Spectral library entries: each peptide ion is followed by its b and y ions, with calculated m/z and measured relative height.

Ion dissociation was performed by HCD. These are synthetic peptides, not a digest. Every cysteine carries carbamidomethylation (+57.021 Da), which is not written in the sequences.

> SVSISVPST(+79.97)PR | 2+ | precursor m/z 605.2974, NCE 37
{175.119, 160} y1 | {187.108, 380} b2 | {272.172, 999} y2 | {274.140, 210} b3 | {319.139, 70} y5++ | {637.271, 440} y5 | {736.339, 60} y6 | {823.371, 190} y7
{1023.487, 70} y9

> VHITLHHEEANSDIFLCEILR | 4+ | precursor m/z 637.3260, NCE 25
{175.119, 50} y1 | {237.135, 40} b2 | {288.203, 50} y2 | {345.684, 90} y5++ | {350.219, 10} b3 | {401.287, 70} y3 | {402.226, 100} y6++ | {475.760, 100} y7++
{495.236, 80} b13+++ | {530.330, 150} y4 | {584.299, 30} b10++ | {619.648, 10} b16+++ | {641.320, 60} b11++ | {684.836, 20} b12++ | {690.360, 559} y5 | {742.350, 999} b13++
{798.892, 669} b14++ | {803.444, 360} y6 | {872.426, 300} b15++ | {928.968, 30} b16++ | {950.513, 190} y7 | {1008.983, 10} b17++ | {1073.505, 40} b18++

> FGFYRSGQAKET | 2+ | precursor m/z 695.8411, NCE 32
{120.066, 30} y1 | {205.097, 110} b2 | {249.108, 20} y2 | {352.166, 60} b3 | {377.203, 120} y3 | {448.240, 40} y4 | {472.225, 40} b8++ | {507.743, 20} b9++
{571.791, 90} b10++ | {593.796, 30} y10++ | {622.307, 140} y11++ | {633.320, 10} y6 | {636.312, 999} b11++ | {671.330, 90} b5 | {720.352, 20} y7 | {758.362, 30} b6
{815.383, 80} b7 | {876.453, 40} y8 | {943.442, 410} b8 | {1014.479, 659} b9 | {1039.517, 70} y9 | {1142.574, 230} b10 | {1186.585, 20} y10 | {1243.607, 50} y11

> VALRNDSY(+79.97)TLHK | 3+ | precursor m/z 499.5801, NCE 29
{147.113, 60} y1 | {171.113, 90} b2 | {284.172, 80} y2 | {397.256, 10} y3 | {414.686, 30} y6++ | {498.303, 40} y4 | {607.284, 70} b10++ | {663.814, 599} y10++
{669.368, 30} b6 | {699.332, 999} y11++ | {741.333, 50} y5 | {828.365, 30} y6 | {1057.435, 10} y8 | {1213.561, 20} b10

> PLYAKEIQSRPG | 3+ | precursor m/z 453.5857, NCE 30
{173.092, 659} y2 | {211.144, 340} b2 | {329.193, 90} y3 | {351.695, 70} b6++ | {374.207, 100} b3 | {408.237, 50} b7++ | {416.225, 440} y4 | {445.245, 100} b4
{457.756, 509} y8++ | {493.275, 470} y9++ | {544.284, 649} y5 | {574.807, 999} y10++ | {631.349, 849} y11++ | {657.368, 549} y6 | {786.410, 559} y7 | {914.505, 200} y8
{985.543, 160} y9

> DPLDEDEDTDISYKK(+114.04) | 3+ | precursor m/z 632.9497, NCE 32
{213.087, 240} b2 | {261.156, 260} y1 | {326.171, 260} b3 | {376.719, 20} y5++ | {389.251, 440} y2 | {441.198, 310} b4 | {552.314, 320} y3 | {570.241, 290} b5
{639.346, 999} y4 | {685.268, 280} b6 | {752.430, 240} y5 | {786.339, 30} y12++ | {814.310, 290} b7 | {867.457, 140} y6 | {929.337, 240} b8 | {968.505, 40} y7
{1030.385, 70} b9 | {1083.532, 30} y8 | {1145.412, 180} b10 | {1212.574, 10} y9

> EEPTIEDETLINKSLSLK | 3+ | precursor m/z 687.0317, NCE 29
{147.113, 130} y1 | {259.092, 222} b2 | {260.197, 55} y2 | {347.229, 74} y3 | {395.245, 37} y7++ | {451.787, 37} y8++ | {460.313, 37} y4 | {508.329, 55} y9++
{547.345, 111} y5 | {558.853, 74} y10++ | {623.374, 74} y11++ | {675.440, 55} y6 | {680.888, 203} y12++ | {745.409, 740} y13++ | {789.483, 203} y7 | {801.951, 592} y14++
{852.475, 462} y15++ | {900.449, 92} b16++ | {901.001, 999} y16++ | {902.567, 185} y8 | {1015.651, 55} y9 | {1116.699, 55} y10 | {1245.741, 37} y11 | {1360.768, 37} y12
{1489.811, 37} y13

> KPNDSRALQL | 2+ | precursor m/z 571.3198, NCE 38
{132.102, 30} y1 | {226.155, 60} b2 | {260.160, 30} y2 | {455.225, 30} b4 | {505.773, 50} b9++ | {507.272, 80} y9++ | {600.383, 20} y5 | {687.415, 519} y6
{802.442, 160} y7 | {916.485, 380} y8 | {1013.537, 999} y9

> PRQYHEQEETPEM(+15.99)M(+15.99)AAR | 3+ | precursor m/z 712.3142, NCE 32
{175.119, 103} y1 | {246.156, 34} y2 | {317.193, 172} y3 | {341.675, 172} b5++ | {406.196, 310} b6++ | {419.183, 448} y7++ | {469.707, 103} y8++ | {470.225, 655} b7++
{534.747, 723} b8++ | {545.283, 138} b4 | {599.268, 999} b9++ | {611.264, 69} y5 | {649.792, 689} b10++ | {682.342, 413} b5 | {811.385, 310} b6 | {837.359, 723} y7
{938.407, 241} y8 | {939.443, 207} b7 | {1067.450, 103} y9 | {1068.486, 103} b8 | {1196.492, 69} y10 | {1197.528, 103} b9 | {1298.576, 34} b10

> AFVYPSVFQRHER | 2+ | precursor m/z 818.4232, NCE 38
{175.119, 300} y1 | {219.113, 999} b2 | {304.162, 40} y2 | {318.181, 300} b3 | {441.220, 100} y3 | {578.297, 200} b5 | {659.836, 180} y10++ | {709.370, 70} y11++
{872.449, 30} y6 | {1058.549, 30} y8 | {1155.602, 170} y9 | {1318.665, 50} y10 | {1461.727, 40} b12

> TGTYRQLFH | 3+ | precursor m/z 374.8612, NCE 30
{156.077, 999} y1 | {159.076, 100} b2 | {303.145, 160} y2 | {350.698, 20} y5++ | {410.719, 20} b7++ | {416.229, 10} y3 | {432.230, 100} y6++ | {482.754, 150} y7++
{511.264, 240} y8++ | {544.288, 20} y4 | {700.389, 20} y5 | {863.452, 30} y6

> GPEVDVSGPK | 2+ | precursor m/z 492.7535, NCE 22
{147.113, 80} y1 | {155.081, 519} b2 | {244.166, 70} y2 | {284.124, 699} b3 | {301.187, 210} y3 | {383.193, 280} b4 | {388.219, 170} y4 | {464.243, 509} y9++
{487.287, 270} y5 | {498.219, 130} b5 | {597.288, 60} b6 | {602.314, 999} y6 | {684.320, 90} b7 | {701.383, 979} y7 | {741.341, 20} b8 | {830.425, 809} y8

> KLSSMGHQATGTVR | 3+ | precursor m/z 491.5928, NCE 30
{175.119, 120} y1 | {242.186, 80} b2 | {267.156, 20} y5++ | {274.187, 40} y2 | {366.704, 30} y7++ | {371.189, 150} b7++ | {432.257, 130} y4 | {435.219, 340} b8++
{463.744, 80} y9++ | {470.737, 140} b9++ | {521.261, 40} b10++ | {529.264, 70} y10++ | {533.304, 290} y5 | {572.780, 140} y11++ | {600.296, 20} b12++ | {604.341, 480} y6
{616.296, 999} y12++ | {672.838, 709} y13++ | {732.400, 260} y7 | {741.371, 190} b7 | {926.480, 50} y9